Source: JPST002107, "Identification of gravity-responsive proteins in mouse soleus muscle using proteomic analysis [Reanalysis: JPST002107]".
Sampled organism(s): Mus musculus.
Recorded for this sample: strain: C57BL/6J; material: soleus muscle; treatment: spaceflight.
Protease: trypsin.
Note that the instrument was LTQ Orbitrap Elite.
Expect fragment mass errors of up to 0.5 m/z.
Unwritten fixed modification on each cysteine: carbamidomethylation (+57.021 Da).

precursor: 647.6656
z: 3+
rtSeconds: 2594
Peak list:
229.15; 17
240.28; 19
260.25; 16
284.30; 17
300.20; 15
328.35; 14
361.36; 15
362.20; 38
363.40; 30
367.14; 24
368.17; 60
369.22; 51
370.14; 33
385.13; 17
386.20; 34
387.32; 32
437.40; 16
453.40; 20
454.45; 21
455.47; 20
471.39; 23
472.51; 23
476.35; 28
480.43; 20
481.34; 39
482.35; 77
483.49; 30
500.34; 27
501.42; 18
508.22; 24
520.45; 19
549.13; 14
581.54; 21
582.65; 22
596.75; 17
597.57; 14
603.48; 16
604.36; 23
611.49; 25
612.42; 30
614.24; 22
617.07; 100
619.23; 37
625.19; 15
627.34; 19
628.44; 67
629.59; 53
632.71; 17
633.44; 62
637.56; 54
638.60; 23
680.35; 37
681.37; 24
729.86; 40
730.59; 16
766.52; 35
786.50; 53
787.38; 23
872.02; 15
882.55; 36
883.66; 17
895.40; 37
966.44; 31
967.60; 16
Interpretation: TPK(carb)IVSSKDYCVTANSK - 60%; (carb)-TPKIVSSKDYCVTANSK - 30%
Same sequence; the site is what is uncertain.
Organism: Mus musculus
Peak assignments (top candidate):
786.50,y14^2
729.86,y13^2
680.35,y12^2
619.23,y6
500.34,b9^2
614.24,y16^3
872.02,y15^2